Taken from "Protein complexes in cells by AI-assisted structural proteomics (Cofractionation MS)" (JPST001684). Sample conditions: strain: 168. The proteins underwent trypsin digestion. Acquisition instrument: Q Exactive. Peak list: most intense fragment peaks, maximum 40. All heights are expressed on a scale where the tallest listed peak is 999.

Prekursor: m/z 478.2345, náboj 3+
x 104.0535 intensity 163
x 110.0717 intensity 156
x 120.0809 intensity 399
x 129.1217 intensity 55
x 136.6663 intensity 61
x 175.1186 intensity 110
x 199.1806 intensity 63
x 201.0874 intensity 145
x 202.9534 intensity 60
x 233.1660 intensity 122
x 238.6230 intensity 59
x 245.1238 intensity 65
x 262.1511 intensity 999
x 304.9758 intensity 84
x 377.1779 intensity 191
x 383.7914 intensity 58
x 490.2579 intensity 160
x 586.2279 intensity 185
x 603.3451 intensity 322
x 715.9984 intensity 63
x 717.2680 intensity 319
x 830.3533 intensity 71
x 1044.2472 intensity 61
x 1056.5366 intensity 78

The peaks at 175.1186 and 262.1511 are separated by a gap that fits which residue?
The distance between the peaks is 87.0325, which fits the residue mass of serine (S), 87.0320.

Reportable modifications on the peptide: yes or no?
Yes, report deamidation on N4.

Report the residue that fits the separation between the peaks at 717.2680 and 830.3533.
They sit 113.0853 apart, and that matches leucine or isoleucine (L/I) (residue mass 113.0841).

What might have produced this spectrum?
HGEN[Deamidated]FMILLDSR
Confidence: 90%

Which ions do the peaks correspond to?
175.12 is y1 +R | 262.15 is y2 +S | 377.18 is y3 +D | 490.26 is y4 +L | 603.35 is y5 +L | 586.23 is b5 | 717.27 is b6 +M | 830.35 is b7 +I | 245.12 is y2-NH3 | 104.05 is imm. M | 110.07 is imm. H | 120.08 is imm. F

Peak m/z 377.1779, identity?
You are looking at y3 at m/z 377.1779, which corresponds to the last 3 residues (DSR), charge 1+.

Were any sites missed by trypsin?
There are none.

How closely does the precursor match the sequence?
The error is 0.0 ppm relative to the theoretical m/z of 478.2345.